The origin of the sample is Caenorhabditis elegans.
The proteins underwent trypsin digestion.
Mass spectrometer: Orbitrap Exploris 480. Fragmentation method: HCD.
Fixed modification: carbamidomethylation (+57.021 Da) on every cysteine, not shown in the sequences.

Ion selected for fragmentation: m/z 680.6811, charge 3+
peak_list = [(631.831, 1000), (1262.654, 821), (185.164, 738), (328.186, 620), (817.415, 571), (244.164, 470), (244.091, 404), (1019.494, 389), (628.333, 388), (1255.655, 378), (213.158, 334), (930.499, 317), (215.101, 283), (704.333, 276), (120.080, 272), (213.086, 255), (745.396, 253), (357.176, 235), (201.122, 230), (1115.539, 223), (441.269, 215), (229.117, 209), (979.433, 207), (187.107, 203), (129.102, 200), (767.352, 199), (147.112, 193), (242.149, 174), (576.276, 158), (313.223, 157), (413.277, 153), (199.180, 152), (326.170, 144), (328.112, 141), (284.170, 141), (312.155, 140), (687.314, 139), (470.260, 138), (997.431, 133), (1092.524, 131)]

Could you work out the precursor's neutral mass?
First m/z − 1.00728, then × 3: 2039.021 Da.

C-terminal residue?
Lysine (K)

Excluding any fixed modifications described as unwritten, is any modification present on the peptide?
No modification to report.

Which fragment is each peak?
- 129.102: y1-H2O
- 147.112: y1
- 244.091: b2
- 284.170: y2
- 312.155: internal VDP
- 326.170: internal PDL
- 328.112: internal DPD
- 328.186: internal DIV
- 357.176: b3
- 576.276: y4
- 628.333: y10++
- 704.333: y5
- 767.352: b7-H2O
- 817.415: y6
- 930.499: y7
- 979.433: b9-H2O
- 997.431: b9
- 1092.524: b10-H2O
- 1255.655: y10

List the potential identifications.
QDIVDVDPDLLLQEYHK
Assignment confidence: very high

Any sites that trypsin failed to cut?
None present.